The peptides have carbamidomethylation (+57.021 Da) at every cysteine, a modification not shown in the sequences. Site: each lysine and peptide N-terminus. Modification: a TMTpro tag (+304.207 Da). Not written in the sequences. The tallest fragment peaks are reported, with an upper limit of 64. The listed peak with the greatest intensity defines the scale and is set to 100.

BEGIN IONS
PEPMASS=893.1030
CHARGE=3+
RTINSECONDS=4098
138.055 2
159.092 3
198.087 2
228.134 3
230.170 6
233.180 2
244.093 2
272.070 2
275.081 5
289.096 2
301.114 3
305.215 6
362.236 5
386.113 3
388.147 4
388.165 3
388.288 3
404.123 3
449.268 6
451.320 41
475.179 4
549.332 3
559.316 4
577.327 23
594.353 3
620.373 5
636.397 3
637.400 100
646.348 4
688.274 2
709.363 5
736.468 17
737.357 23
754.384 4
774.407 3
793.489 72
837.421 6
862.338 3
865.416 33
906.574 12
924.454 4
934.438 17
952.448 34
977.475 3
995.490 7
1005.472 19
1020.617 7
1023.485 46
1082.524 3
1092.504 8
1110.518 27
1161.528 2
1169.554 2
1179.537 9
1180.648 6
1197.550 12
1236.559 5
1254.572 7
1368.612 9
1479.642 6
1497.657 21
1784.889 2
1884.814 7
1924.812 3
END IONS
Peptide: GSQCQSASSGNECNLGVWK
Confidence in the match: 0.99
Modifications: only the fixed ones; Calculated monoisotopic mass: 2676.2881 Da; Mass error: -0.4 ppm; Share of listed intensity explained: 93%; Bonds covered: 18 of 18; Precursor neutral mass: 2676.287 Da
Matched peaks: 159.092 is imm(W) | 228.134 is int. NL | 244.093 is int. NE | 275.081 is int. CN | 289.096 is int. QC | 301.114 is int. GNE | 305.215 is intact tag | 362.236 is b1+ | 386.113 is int. NEC-H2O | 388.147 is int. SGNE | 388.165 is int. CNL | 404.123 is int. NEC | 449.268 is b2+ | 451.320 is y1+ | 549.332 is a3+ | 559.316 is b3-H2O+ | 577.327 is b3+ | 620.373 is y2-NH3+ | 637.400 is y2+ | 646.348 is y8-H2O++ | 709.363 is a4+ | 736.468 is y3+ | 737.357 is b4+ | 793.489 is y4+ | 837.421 is a5+ | 865.416 is b5+ | 906.574 is y5+ | 924.454 is a6+ | 934.438 is b6-H2O+ | 952.448 is b6+ | 995.490 is a7+ | 1005.472 is b7-H2O+ | 1020.617 is y6+ | 1023.485 is b7+ | 1082.524 is a8+ | 1092.504 is b8-H2O+ | 1110.518 is b8+ | 1169.554 is a9+ | 1179.537 is b9-H2O+ | 1180.648 is y7+ | 1197.550 is b9+ | 1236.559 is b10-H2O+ | 1254.572 is b10+ | 1368.612 is b11+ | 1479.642 is b12-H2O+ | 1497.657 is b12+ | 1884.814 is b15+ | 1924.812 is b16-NH3+

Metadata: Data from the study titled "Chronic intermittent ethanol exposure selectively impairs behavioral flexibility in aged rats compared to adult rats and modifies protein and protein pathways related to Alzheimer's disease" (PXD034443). Source organism: Rattus norvegicus. The sample: material: hippocampus; time: young adult (8 weeks old at start); tmt mix: ethanol gavage and water gavage rats; fraction: 3. Digestion protease: trypsin. For these measurements the instrument was Q Exactive HF.